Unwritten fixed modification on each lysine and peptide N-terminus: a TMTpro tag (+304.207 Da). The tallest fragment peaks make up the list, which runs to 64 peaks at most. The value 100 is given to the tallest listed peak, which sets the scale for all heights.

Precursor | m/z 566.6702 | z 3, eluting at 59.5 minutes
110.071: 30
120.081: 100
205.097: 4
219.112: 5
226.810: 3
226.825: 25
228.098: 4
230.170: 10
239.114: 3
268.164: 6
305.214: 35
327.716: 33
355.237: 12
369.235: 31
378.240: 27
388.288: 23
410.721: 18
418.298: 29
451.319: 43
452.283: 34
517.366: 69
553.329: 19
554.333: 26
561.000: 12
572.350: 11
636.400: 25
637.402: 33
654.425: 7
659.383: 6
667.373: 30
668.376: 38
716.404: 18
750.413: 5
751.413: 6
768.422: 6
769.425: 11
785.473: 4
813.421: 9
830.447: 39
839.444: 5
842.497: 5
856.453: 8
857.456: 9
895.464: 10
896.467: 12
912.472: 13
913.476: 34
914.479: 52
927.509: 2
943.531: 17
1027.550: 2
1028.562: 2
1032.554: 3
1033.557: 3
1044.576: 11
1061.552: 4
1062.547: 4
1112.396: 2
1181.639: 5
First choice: LVHTLNGSGLAVGR 99%
Modified residues: only the fixed ones | Chemical formula: C68[13C]7H129N21[15N]2O21 | Error: -1.2 ppm | Intensity explained: 37% | Backbone bonds with an ion: 8 of 13 | Observed mass: 1696.989 Da | Residues whose order the peaks leave open: G9-R14
Explained peaks: 517.366 b2; 830.447 y9; 305.214 intact tag; 327.716 b3^2+; 369.235 b4-18^2+; 110.071 imm(H); 418.298 b1; 378.240 b4^2+; 716.404 y8; 943.531 y10; 561.000 p-17^3+; 1044.576 y11; 572.350 y6; 813.421 y9-17; 654.425 b3; 659.383 y7; 1181.639 y12; 1027.550 y11-17
Probable co-eluting peptide: FTNTSGFANK [z=3] - 451.319 y1; 553.329 b2; 636.400 y3; 667.373 b3; 768.422 b4; 912.472 b6; 1028.562 y7

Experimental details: The proteins were cleaved with trypsin. The instrument in this experiment was Orbitrap Fusion Lumos.